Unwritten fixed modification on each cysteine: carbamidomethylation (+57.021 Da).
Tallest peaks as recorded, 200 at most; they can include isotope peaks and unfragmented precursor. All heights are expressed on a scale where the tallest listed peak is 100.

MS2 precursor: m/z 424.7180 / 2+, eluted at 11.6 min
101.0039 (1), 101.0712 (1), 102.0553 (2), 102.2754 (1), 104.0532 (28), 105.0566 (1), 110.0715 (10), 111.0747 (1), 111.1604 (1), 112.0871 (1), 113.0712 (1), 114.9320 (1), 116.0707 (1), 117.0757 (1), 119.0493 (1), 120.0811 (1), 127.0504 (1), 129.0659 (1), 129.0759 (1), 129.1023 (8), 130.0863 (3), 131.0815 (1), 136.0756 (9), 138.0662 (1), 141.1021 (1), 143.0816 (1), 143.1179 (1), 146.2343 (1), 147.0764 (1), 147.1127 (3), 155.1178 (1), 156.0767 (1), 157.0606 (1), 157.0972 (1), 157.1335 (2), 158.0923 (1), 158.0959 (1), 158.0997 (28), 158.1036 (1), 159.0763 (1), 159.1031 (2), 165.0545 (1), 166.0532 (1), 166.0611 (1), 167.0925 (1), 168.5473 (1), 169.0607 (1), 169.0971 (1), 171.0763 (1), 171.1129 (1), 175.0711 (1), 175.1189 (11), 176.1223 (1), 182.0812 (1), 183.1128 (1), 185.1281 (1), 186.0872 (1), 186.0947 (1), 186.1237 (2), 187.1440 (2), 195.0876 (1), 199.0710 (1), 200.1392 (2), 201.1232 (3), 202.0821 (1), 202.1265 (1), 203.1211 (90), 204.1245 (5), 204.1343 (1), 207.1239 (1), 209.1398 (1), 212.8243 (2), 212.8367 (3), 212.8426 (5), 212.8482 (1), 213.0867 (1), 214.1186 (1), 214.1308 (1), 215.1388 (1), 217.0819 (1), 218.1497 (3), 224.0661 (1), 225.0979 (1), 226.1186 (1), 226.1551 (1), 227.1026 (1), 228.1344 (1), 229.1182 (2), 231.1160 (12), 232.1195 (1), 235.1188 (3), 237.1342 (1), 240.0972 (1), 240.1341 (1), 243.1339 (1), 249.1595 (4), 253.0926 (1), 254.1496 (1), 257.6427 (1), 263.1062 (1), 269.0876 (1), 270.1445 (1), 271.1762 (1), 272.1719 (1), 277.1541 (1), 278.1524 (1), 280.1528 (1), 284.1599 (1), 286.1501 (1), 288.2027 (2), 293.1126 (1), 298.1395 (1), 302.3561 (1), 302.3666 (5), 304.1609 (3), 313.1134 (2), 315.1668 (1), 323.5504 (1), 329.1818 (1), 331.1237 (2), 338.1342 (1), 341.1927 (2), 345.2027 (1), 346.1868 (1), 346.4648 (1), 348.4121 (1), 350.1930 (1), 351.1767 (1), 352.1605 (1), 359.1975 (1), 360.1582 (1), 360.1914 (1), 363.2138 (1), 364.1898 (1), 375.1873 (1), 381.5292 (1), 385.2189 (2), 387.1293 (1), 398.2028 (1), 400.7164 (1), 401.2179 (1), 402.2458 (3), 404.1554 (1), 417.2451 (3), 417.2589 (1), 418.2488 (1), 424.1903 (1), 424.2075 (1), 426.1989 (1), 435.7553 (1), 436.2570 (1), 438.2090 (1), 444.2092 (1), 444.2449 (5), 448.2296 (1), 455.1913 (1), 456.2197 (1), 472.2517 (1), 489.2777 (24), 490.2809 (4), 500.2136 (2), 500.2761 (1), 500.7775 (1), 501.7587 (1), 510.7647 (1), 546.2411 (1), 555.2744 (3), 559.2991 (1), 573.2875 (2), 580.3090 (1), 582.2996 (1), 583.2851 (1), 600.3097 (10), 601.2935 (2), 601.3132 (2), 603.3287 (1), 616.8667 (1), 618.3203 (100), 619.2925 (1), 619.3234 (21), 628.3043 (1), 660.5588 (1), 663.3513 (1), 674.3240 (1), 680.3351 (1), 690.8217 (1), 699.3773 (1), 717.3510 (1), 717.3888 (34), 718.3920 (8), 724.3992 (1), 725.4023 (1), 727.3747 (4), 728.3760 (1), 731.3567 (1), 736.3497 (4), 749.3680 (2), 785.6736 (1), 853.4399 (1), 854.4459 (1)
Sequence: MVESNLR (prob. 99%)
Chemical formula: C34H61N11O12S
Calculated mass: 847.4222 Da
Bond coverage: 6 of 6
Measured neutral mass: 847.421 Da
Order not fixed by the main ion series: none
Peak identities: 102.0553 immonium E, 104.0532 immonium M, 105.0566 immonium M isotope, 112.0871 immonium R-17, 158.0923 y(1)-17, 175.1189 y(1), 176.1223 y(1) isotope, 199.0710 int(ES-18), 200.1392 int(NL-28), 201.1232 int(VE-28), 202.0821 int(SN), 202.1265 int(VE-28) isotope, 203.1211 a(2), 204.1245 a(2) isotope, 217.0819 int(ES), 228.1344 int(NL), 229.1182 int(VE), 231.1160 b(2), 232.1195 b(2) isotope, 271.1762 y(2)-17, 288.2027 y(2), 313.1134 int(ESN-18), 315.1668 int(SNL), 331.1237 int(ESN), 350.1930 y(6)-18^2+, 359.1975 y(6)^2+, 360.1582 b(3), 385.2189 y(3)-17, 402.2458 y(3), 444.2092 int(ESNL), 472.2517 y(4)-17, 489.2777 y(4), 490.2809 y(4) isotope, 600.3097 y(5)-18, 601.2935 y(5)-17, 601.3132 y(5)-18 isotope, 618.3203 y(5), 619.3234 y(5) isotope, 674.3240 b(6), 699.3773 y(6)-18, 717.3888 y(6), 718.3920 y(6) isotope

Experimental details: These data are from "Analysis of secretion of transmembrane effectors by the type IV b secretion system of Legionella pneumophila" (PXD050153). Origin (species): Legionella pneumophila. Cleaved with trypsin. Instrument: Q Exactive, HCD.